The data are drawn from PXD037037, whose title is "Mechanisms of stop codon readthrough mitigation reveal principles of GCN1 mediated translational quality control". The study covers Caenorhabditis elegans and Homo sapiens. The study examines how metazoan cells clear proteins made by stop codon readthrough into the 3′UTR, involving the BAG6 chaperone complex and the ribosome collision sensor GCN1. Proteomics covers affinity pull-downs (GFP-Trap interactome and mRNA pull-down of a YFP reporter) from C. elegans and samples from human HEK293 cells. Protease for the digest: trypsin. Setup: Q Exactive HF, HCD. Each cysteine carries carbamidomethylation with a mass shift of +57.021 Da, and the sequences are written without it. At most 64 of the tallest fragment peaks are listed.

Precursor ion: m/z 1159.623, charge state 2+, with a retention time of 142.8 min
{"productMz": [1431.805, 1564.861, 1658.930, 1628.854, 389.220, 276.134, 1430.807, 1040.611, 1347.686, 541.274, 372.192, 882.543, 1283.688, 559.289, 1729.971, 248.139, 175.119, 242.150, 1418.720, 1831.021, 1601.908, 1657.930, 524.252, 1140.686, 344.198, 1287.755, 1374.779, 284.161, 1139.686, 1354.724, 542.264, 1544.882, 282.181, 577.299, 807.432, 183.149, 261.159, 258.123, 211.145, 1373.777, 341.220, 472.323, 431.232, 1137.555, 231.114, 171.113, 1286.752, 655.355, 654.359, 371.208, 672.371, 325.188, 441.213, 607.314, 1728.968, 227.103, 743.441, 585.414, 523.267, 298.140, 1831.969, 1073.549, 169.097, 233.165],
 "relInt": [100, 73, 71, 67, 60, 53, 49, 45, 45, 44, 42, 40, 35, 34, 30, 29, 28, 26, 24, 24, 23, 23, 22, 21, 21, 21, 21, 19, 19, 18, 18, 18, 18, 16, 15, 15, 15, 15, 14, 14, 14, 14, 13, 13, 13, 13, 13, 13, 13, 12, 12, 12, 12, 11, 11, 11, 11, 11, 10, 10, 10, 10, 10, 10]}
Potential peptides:
1. QFISTLPIAPLSQDSIM(ox)ELAK: 90%
Calculated mass: 2317.2239 Da
Cleavages seen: 9 of 20
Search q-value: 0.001
Order not fixed by the main ion series: Q1-F2, S4-T5, P7-I8, P10-L11, S12-D14, S15-I16, M17-K21
Peak assignments:
a2: 248.139
b2-H2O: 258.123
b2: 276.134
internal-PIA: 282.181
b3-H2O: 371.208
b3-NH3: 372.192
b3: 389.220
b5-H2O: 559.289
b5: 577.299
y5: 607.314
b6-H2O: 672.371
y7: 807.432
y10-CH4SO: 1073.549
y10: 1137.555
y12-CH4SO: 1283.688
y12: 1347.686
y13-CH4SO: 1354.724
y13: 1418.720
y15-CH4SO: 1564.861
y15: 1628.854